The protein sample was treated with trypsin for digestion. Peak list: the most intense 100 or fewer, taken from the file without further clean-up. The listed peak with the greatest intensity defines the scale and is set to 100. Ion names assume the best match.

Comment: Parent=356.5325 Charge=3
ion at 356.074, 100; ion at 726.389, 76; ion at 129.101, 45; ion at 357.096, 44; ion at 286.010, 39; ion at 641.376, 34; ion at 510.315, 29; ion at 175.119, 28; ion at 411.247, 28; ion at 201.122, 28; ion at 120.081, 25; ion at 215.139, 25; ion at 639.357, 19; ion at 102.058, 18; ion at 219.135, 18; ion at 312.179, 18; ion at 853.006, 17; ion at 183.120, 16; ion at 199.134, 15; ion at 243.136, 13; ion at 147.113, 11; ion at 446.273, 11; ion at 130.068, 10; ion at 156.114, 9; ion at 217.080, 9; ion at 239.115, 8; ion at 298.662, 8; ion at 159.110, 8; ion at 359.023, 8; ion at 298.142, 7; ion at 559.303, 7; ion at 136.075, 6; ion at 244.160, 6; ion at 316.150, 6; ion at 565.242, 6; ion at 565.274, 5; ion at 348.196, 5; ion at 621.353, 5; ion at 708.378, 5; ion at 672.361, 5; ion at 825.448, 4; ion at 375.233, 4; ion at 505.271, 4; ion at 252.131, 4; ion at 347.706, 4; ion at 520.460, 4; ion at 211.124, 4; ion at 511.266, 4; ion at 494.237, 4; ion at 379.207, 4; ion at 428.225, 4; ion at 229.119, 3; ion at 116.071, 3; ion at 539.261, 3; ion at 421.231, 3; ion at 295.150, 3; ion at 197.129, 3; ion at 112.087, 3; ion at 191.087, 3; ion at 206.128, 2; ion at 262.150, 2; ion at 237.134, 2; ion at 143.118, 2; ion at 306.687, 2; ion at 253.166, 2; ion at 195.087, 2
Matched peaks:
175.119  y1
312.179  y2
411.247  y3
206.128  y3(2+)
510.315  y4
639.357  y5
726.389  y6
825.448  y7
243.136  b2
295.150  y2-17
708.378  y6-18
215.139  a2
298.142  EVS-18 internal
316.150  EVS internal
112.087  R-17 immonium
Sequence: LEVSQ[Deamidated]VVHR [0.99]
Modifications: deamidation on Q5
Molecular formula: C46H78N14O15
Calculated monoisotopic mass: 1066.5771 Da
Matched intensity: 31%
Cleavages seen: 7 of 8
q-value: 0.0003
Observed mass: 1066.576 Da
Stretches of unproven order: L1-E2